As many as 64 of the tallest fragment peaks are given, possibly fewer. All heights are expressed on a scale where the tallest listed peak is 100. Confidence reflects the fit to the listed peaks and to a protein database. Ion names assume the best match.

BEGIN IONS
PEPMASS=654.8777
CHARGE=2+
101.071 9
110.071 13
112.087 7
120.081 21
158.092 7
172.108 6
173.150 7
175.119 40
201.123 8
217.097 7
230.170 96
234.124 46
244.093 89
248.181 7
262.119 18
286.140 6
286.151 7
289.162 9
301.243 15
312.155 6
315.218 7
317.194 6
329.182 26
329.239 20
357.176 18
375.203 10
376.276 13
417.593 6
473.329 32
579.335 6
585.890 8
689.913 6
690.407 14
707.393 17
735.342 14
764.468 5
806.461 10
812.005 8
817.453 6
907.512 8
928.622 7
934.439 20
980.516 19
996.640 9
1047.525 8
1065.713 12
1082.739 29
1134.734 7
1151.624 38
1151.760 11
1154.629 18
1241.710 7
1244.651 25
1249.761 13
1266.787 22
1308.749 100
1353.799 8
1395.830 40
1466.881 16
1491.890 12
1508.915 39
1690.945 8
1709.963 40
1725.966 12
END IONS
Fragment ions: y1 (175.12), y7 (817.45), y8 (980.52), b1 (329.24), b3 (579.34), b4 (707.39), b5 (806.46), b6 (907.51), y1-NH3 (158.09), y2-NH3 (286.15), a1 (301.24), prec (1308.75), Imm-Q (101.07), Imm-R-NH3 (112.09), cleaved tag (230.17)
Ranking: {"(tmt)-VYSQVTVQR": 0.90}
PTMs: a TMT 6/10/11-plex tag on the N-terminus; Calculated monoisotopic mass: 1307.7400 Da; Error: +0.6 ppm; Matched intensity: 31%; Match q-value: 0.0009; Taxon: Homo sapiens; Measured neutral mass: 1307.741 Da

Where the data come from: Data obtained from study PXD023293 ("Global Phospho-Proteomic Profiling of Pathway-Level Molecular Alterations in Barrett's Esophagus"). The sample under study is from Homo sapiens. The sample: material: esophageal biopsy; multiplexed: Barrett's esophagus, paired adjacent normal and non-Barrett's control biopsies. Digested with trypsin. The measurements were made on Q Exactive HF-X. Multiply charged fragments may be listed at their singly charged m/z, since the data were charge-deconvoluted.